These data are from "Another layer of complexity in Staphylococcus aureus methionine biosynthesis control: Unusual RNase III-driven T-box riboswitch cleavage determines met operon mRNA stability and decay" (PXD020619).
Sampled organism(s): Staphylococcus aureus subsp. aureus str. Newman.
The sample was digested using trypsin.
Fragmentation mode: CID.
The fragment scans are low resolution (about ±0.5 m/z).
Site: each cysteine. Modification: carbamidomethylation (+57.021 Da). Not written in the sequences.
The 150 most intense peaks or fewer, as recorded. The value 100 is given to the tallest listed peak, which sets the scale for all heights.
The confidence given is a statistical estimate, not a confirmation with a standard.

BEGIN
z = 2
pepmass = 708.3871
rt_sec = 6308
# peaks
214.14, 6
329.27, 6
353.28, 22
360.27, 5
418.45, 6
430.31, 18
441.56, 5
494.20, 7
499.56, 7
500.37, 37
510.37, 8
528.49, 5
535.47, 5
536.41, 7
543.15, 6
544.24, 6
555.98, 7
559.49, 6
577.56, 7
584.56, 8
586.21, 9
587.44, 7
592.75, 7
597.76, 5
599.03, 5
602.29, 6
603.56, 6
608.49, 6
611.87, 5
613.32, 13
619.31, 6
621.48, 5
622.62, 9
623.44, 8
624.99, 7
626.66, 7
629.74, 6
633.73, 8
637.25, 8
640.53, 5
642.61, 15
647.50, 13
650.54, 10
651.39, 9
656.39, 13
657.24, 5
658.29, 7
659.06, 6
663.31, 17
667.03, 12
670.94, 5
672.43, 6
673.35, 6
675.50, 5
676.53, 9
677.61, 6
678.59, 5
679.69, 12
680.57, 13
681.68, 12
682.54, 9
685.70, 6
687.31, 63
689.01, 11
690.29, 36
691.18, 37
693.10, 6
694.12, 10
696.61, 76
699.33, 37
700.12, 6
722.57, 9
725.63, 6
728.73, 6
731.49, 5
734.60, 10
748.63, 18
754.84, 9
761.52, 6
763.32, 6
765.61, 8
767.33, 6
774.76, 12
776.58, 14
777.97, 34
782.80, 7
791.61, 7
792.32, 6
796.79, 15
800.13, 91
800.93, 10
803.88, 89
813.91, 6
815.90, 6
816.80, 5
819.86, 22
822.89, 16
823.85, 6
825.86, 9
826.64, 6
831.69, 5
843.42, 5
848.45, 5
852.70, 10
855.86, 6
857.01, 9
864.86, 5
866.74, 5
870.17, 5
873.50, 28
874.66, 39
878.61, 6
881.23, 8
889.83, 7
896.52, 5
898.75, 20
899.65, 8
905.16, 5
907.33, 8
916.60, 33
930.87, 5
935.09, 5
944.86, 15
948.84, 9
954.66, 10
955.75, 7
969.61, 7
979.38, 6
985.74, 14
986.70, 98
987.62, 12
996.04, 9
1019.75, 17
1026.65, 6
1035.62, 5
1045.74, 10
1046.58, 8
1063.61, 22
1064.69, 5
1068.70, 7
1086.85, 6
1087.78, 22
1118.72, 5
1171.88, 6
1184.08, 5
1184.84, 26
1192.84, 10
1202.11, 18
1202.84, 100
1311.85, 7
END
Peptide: NVDTPLYLFPTK[Label:13C(6)15N(2)] (99%)
Modified residues: a heavy SILAC label on K12
Theoretical neutral mass: 1414.7588 Da
Precursor mass error: +0.6 ppm
Backbone bonds with an ion: 6 of 11
Taxon: Staphylococcus aureus
Measured neutral mass: 1414.760 Da
Order not shown by the fragments: N1-V2, P5-L6, Y7-L8, P10-K12
Ions assigned:
* 214.14 = b2
* 329.27 = b3
* 353.28 = y3
* 430.31 = b4
* 500.37 = y4
* 510.37 = b5-NH3
* 640.53 = b6
* 699.33 = precursor-H2O++
* 776.58 = y6
* 916.60 = b8
* 969.61 = y8-NH3
* 986.70 = y8
* 987.62 = y8 M+1
* 1045.74 = b9-H2O
* 1063.61 = b9
* 1064.69 = b9 M+1
* 1087.78 = y9
* 1202.84 = y10